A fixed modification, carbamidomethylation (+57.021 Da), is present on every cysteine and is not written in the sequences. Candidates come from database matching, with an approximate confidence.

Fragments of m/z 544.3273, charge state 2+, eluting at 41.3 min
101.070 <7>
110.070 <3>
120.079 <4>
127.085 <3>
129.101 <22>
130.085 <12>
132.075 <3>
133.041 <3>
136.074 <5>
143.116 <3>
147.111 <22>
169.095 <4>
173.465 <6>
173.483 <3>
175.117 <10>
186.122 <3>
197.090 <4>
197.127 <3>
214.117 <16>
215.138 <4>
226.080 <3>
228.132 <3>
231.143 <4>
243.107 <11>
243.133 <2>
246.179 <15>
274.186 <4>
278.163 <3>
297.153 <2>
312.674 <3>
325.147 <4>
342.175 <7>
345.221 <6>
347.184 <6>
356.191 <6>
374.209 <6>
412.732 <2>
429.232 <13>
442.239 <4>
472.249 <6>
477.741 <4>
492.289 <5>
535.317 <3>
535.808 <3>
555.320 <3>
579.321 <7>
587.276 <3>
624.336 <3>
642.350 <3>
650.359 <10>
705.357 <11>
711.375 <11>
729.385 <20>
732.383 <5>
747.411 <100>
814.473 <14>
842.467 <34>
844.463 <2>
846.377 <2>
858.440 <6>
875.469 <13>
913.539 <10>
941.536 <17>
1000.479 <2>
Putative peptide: RDAVISSLVK (secure)
Modifications: none
Monoisotopic mass: 1086.6397 Da
Mass error: +0.3 ppm
Intensity explained: 39%
Backbone bonds with an ion: 6 of 9
Precursor neutral mass: 1086.640 Da
Order taken from the database: R1-V4
Ion assignments:
* 147.11 = y(1)
* 246.18 = y(2)
* 442.24 = b(4)
* 555.32 = b(5)
* 278.16 = b(5)^2
* 642.35 = b(6)
* 729.39 = b(7)
* 842.47 = b(8)
* 941.54 = b(9)
* 129.10 = y(1)-18
* 130.09 = y(1)-17
* 913.54 = y(9)-18
* 624.34 = b(6)-18
* 312.67 = b(6)-18^2
* 711.38 = b(7)-18
* 356.19 = b(7)-18^2
* 412.73 = b(8)-18^2
* 814.47 = a(8)
* 535.32 = precursor-18^2
* 535.81 = precursor-17^2

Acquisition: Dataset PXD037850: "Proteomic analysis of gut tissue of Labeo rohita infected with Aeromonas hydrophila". The sample derives from Labeo rohita. Sample conditions: material: intestine tissue; treatment: vehicle (PBS injection); time: 48 hours post infection. Enzymatic digestion was performed using trypsin. Fragmentation by HCD; spectra measured on Orbitrap Fusion.